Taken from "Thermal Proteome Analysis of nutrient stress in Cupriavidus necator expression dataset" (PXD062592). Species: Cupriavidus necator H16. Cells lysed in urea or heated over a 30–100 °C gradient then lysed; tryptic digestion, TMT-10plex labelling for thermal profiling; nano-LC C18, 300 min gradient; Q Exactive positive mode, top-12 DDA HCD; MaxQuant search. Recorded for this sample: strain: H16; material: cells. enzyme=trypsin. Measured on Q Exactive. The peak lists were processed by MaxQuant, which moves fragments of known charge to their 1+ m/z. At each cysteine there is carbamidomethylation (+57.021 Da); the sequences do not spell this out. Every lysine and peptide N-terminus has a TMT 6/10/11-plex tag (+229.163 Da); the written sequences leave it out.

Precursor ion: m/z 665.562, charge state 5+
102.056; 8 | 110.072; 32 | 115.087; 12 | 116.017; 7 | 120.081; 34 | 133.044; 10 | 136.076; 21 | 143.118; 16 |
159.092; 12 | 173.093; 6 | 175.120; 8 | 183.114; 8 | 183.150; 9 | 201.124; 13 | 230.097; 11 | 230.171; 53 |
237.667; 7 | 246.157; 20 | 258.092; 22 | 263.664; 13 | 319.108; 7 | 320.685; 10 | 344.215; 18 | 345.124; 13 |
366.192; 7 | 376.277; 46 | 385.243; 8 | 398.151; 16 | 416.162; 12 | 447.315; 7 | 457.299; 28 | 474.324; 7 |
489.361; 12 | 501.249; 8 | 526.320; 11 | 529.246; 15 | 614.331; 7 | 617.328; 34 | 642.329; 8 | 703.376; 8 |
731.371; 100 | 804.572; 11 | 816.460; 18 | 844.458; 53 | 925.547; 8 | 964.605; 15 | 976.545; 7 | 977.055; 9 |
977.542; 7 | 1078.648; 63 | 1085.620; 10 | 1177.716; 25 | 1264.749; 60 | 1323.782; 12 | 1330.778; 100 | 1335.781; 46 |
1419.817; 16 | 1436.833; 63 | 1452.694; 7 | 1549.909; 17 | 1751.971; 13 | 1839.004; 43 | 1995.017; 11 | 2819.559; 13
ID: NLCNIPCSALLSSDITASVNCAKK
Est. probability: 99%
Next best: none in contention
Modified residues: only the fixed ones
Intensity explained: 67%
Bond coverage: 17 of 23
Source protein: Lysozyme C (LYZ, P00698)
Precursor neutral mass: 3322.774 Da
Peak labels: 133.044 [immonium C(cam)] | 173.093 [internal-TA] | 183.114 [internal-LS-H2O] | 201.124 [internal-LS] | 230.097 [internal-PC-CO] | 230.171 [tag ion] | 258.092 [internal-PC] | 319.108 [internal-CSA] | 344.215 [b1] | 345.124 [internal-PCS] | 376.277 [y1] | 385.243 [internal-SALL] | 416.162 [internal-PCSA] | 457.299 [b2] | 501.249 [internal-LCNI] | 529.246 [internal-PCSAL] | 617.328 [b3] | 642.329 [internal-PCSALL] | 703.376 [a4] | 731.371 [b4] | 804.572 [y3] | 816.460 [a5] | 844.458 [b5] | 964.605 [y4] | 976.545 [y14++] | 977.055 [y14++ M+1] | 1078.648 [y5] | 1177.716 [y6] | 1264.749 [y7] | 1335.781 [y8] | 1419.817 [y9-NH3] | 1436.833 [y9] | 1549.909 [y10] | 1751.971 [y12] | 1839.004 [y13]